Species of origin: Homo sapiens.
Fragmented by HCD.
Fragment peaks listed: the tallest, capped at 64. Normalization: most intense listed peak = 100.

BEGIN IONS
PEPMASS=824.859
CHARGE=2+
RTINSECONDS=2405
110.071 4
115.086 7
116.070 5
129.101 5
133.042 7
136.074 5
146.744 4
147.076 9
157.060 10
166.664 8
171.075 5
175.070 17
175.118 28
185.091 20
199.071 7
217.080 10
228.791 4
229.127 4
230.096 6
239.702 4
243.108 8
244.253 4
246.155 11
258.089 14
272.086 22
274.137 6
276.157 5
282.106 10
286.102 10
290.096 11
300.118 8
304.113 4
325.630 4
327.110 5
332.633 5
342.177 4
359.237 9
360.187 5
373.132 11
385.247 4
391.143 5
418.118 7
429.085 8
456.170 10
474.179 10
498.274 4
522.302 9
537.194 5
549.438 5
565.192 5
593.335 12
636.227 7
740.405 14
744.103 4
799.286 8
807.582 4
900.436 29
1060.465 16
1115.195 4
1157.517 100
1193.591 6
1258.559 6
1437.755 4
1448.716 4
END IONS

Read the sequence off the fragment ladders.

Since the precursor at m/z 824.859 has charge 2+, its neutral mass is 1647.703 Da.

y series | from C-terminus | start H2O + H+ (19.018):
y1 175.118: +156.100 = R
y2 246.155: +71.037 = A
y3 359.237: +113.082 = L/I
y4 522.302: +163.065 = Y
y5 593.335: +71.033 = A
y6 740.405: +147.070 = F
y7 900.436: +160.031 = C(+57.02)
y8 1060.465: +160.029 = C(+57.02)
y9 1157.517: +97.052 = P
y10 1258.559: +101.042 = T
Taking the last y ion from MH+ leaves 390.15 = residues left unassigned

The b ions, taken from the N-terminus, build up from a proton (1.007):
b2 175.070: +174.063 = a mass that would fit S + S
b3 290.096: +115.026 = D
b4 391.143: +101.047 = T

Together the steps give [174.063]DTTPC[Carbamidomethyl]C[Carbamidomethyl]FAYLAR, with each open stretch written as its mass. Mass does not tell L from I, so L stands for either.

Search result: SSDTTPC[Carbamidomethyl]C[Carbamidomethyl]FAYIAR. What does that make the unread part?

174.063 = SS (calculated 174.064)
Peptide mass: 1647.702 Da (calculated).

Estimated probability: 0.99
Explained peaks: y1 175.118; y2 246.155; y3 359.237; y4 522.302; y5 593.335; y6 740.405; y7 900.436; y8 1060.465; y9 1157.517; y10 1258.559; b2 175.070; b3 290.096; b4 391.143; y2-NH3 229.127; b2-H2O 157.060; b3-H2O 272.086; b4-H2O 373.132; b5-H2O 474.179; a2 147.076; internal DT-H2O 199.071; internal DT 217.080; internal PC[Carbamidomethyl]-CO 230.096; internal PC[Carbamidomethyl] 258.089; internal SDT-H2O 286.102; internal SDT 304.113; internal PC[Carbamidomethyl]C[Carbamidomethyl] 418.118; internal PC[Carbamidomethyl]C[Carbamidomethyl]FA 636.227; internal PC[Carbamidomethyl]C[Carbamidomethyl]FAY 799.286; Imm-C(cam) 133.042; Imm-Y 136.074